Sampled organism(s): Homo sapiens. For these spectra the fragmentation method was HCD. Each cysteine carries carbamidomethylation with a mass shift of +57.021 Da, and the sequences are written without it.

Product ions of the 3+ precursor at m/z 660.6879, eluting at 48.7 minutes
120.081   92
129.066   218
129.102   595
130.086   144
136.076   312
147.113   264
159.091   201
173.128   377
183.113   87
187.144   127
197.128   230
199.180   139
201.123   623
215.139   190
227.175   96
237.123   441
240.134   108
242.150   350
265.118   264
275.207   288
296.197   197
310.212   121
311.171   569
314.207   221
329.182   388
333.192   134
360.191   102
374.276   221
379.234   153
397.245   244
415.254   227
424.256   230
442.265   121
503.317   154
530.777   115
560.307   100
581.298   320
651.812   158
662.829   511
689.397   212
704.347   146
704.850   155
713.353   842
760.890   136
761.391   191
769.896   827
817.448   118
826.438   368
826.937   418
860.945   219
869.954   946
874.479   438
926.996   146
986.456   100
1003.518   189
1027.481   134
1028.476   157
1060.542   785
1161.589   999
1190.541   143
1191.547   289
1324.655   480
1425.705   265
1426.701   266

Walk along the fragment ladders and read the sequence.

The neutral mass calculated from the precursor m/z 660.6879 and charge 3+ is 1979.042 Da.

From the C-terminus, the y series, with water plus one proton (19.018) as its origin:
y1 147.113: +128.095 = K
y2 275.207: +128.094 = K
y3 374.276: +99.069 = V
y4 503.317: +129.041 = E
y5 689.397: +186.080 = W
y7 874.479: +185.082 = maybe A + N, or G + Q; order not shown
y8 1003.518: +129.039 = E
y9 1060.542: +57.024 = G
y10 1161.589: +101.047 = T
y11 1324.655: +163.066 = Y
y12 1425.705: +101.050 = T
The gap from the last y ion to the whole peptide (MH+) is 554.34, which corresponds to a stretch of undetermined residues

The b-ion series, read from the N-terminus, with a start of 1.007 (one proton):
b 129.066: +128.059 = maybe Q, or A + G; order not shown
b 242.150: +113.084 = L/I
b 329.182: +87.032 = S
b 442.265: +113.083 = L/I

Across the two ladders, b 442.265 to the complement of y 1425.705: 113.09 = L/I

Putting the steps together: <128.059>LSLLTYTGE<185.082>WEVKK. This is not a full sequence. Any L could be I.

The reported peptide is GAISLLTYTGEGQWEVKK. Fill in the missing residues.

128.059 Da is GA, whose residues add up to 128.059.
185.082 Da is GQ, whose residues add up to 185.080.
Calculated mass 1979.036 Da; observed 1979.042 Da.

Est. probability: 99%
Identified fragments: {"129.07": "b2", "129.10": "y1-H2O", "130.09": "y1-NH3", "136.08": "Y immonium", "147.11": "y1", "159.09": "W immonium", "173.13": "int(IS-CO)", "183.11": "int(IS-H2O)", "187.14": "int(LT-CO)", "197.13": "int(LT-H2O)", "199.18": "int(LL-CO)", "201.12": "int(IS)", "215.14": "int(LT)", "227.18": "int(LL)", "237.12": "int(TY-CO)", "242.15": "b3", "265.12": "int(TY)", "275.21": "y2", "296.20": "int(ISL-H2O)", "311.17": "b4-H2O", "314.21": "int(ISL)", "329.18": "b4", "374.28": "y3", "415.25": "int(SLLT)", "424.26": "b5-H2O", "442.27": "b5", "503.32": "y4", "530.78": "y9++", "581.30": "y10++", "662.83": "y11++", "689.40": "y5", "704.35": "y12-H2O++", "704.85": "y12-H2O++ isotope", "713.35": "y12++", "760.89": "y13-H2O++", "761.39": "y13-H2O++ isotope", "769.90": "y13++", "826.44": "y14++", "826.94": "y14++ isotope", "860.95": "y15-H2O++", "869.95": "y15++", "874.48": "y7", "1003.52": "y8", "1060.54": "y9", "1161.59": "y10", "1324.66": "y11", "1425.71": "y12", "1426.70": "y12 isotope"}